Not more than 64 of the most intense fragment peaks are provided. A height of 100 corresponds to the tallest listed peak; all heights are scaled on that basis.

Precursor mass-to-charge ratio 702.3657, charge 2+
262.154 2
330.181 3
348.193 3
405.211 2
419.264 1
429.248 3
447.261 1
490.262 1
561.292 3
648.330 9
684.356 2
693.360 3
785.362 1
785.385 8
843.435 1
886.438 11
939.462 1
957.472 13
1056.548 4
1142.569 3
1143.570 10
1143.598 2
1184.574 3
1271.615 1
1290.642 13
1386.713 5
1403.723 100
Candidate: IFSVATHSAVESR
Assignment confidence: 0.99
PTMs: none; Calculated mass: 1402.7205 Da; Bonds covered: 10 of 12; Source protein: Type II secretion system protein E (Amuc_1586, B2ULL9); Species: Akkermansia muciniphila; Neutral mass: 1402.717 Da
Annotated peaks: 262.154 (y2) | 330.181 (b3-H2O) | 348.193 (b3) | 405.211 (internal FSVA) | 419.264 (a4) | 429.248 (b4-H2O) | 447.261 (b4) | 490.262 (y4) | 561.292 (y5) | 648.330 (y6) | 693.360 (precursor-H2O(2+)) | 785.385 (y7) | 843.435 (b8) | 886.438 (y8) | 939.462 (y9-H2O) | 957.472 (y9) | 1056.548 (y10) | 1142.569 (b11) | 1143.570 (y11) | 1290.642 (y12) | 1403.723 (precursor)

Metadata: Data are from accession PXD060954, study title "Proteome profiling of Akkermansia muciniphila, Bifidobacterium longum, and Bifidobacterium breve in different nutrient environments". Species: Akkermansia muciniphila ATCC BAA-835. Recorded for this sample: strain: ATCC BAA-835; treatment: monoculture; medium: BHI base medium; material: cell pellet; time: 24 h. The digesting enzyme was trypsin. The mass spectrometer was timsTOF Pro.